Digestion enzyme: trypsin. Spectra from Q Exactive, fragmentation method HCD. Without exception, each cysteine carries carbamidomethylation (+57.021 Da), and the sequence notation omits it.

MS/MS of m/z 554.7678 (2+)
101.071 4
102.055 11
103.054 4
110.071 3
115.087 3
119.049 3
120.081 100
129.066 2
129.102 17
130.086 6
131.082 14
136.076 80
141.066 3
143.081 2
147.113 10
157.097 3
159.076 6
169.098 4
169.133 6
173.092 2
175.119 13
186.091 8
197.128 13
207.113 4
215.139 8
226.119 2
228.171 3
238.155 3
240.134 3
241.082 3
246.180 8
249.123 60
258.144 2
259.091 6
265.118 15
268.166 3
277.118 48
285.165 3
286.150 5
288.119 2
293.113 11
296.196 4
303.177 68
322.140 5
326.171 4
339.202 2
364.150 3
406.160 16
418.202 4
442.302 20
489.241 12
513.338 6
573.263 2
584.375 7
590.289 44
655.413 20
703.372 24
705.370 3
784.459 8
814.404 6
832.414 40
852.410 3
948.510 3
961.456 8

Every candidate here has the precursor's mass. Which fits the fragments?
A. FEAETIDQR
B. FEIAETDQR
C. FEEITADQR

Candidate C, FEEITADQR. Totals of matched b and y ions: 6 for A, 7 for B and 10 for C.

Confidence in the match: confident, 99%
Ions assigned: y1 at 175.119 | y2 at 303.177 | y3 at 418.202 | y4 at 489.241 | y5 at 590.289 | y6 at 703.372 | y7 at 832.414 | y8 at 961.456 | b2 at 277.118 | b3 at 406.160 | y2-H2O at 285.165 | y2-NH3 at 286.150 | y5-NH3 at 573.263 | y7-H2O at 814.404 | a2 at 249.123 | internal TA at 173.092 | internal IT-H2O at 197.128 | internal IT at 215.139 | internal EE-H2O at 241.082 | internal EE at 259.091 | internal TAD at 288.119 | imm(Q) at 101.071 | imm(E) at 102.055 | imm(F) at 120.081
Apparently also in the isolation window: SAYEAAAPVVK [z=2] - y1 at 147.113 | b2 at 159.076 | y2 at 246.180 | b3 at 322.140 | y4 at 442.302 | y5 at 513.338 | y6 at 584.375 | y7 at 655.413 | y8 at 784.459